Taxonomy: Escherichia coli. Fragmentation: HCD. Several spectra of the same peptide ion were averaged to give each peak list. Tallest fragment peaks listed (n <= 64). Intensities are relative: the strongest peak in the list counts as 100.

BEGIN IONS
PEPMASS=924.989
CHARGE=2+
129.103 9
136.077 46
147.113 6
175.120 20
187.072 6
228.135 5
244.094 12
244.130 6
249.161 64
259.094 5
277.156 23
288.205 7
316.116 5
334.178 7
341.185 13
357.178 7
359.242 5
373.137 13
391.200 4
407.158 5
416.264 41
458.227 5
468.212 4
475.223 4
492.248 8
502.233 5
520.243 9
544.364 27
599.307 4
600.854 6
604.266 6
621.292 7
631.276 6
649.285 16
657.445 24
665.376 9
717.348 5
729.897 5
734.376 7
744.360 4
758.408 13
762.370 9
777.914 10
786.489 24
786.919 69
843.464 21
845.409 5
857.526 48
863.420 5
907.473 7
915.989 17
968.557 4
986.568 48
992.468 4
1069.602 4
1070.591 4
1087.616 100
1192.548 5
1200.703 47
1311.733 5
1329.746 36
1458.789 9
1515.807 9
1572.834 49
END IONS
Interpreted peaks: 136.077 -> immonium Y, 175.120 -> y(1), 187.072 -> int. GE, 228.135 -> int. LGG, 244.094 -> int. GGE, 249.161 -> a(2), 259.094 -> int. EE, 277.156 -> b(2), 288.205 -> y(2), 316.116 -> int. GEE, 334.178 -> b(3), 357.178 -> int. LGGE, 359.242 -> y(3), 373.137 -> int. GGEE, 391.200 -> b(4), 416.264 -> y(4), 492.248 -> a(5), 502.233 -> b(5)-18, 520.243 -> b(5), 544.364 -> y(5), 600.854 -> y(11)^2+, 621.292 -> a(6), 631.276 -> b(6)-18, 649.285 -> b(6), 657.445 -> y(6), 665.376 -> y(12)^2+, 729.897 -> y(13)^2+, 734.376 -> a(7), 744.360 -> b(7)-18, 758.408 -> y(14)^2+, 762.370 -> b(7), 777.914 -> y(15)-18^2+, 786.489 -> y(7), 786.919 -> y(15)^2+, 843.464 -> y(16)^2+, 845.409 -> b(8)-18, 857.526 -> y(8), 863.420 -> b(8), 915.989 -> precursor-18^2+, 968.557 -> y(9)-18, 986.568 -> y(9), 992.468 -> b(9), 1069.602 -> y(10)-18, 1070.591 -> y(10)-17, 1087.616 -> y(10), 1192.548 -> b(11), 1200.703 -> y(11), 1311.733 -> y(12)-18, 1329.746 -> y(12), 1458.789 -> y(13), 1515.807 -> y(14), 1572.834 -> y(15)
Interpretation: YLGGEELTEAEIKGALR, 99%
PTMs: none
Share of listed intensity explained: 93%
Source protein: Elongation factor G (fusA, P0A6M8)
Residues whose order the peaks leave open: none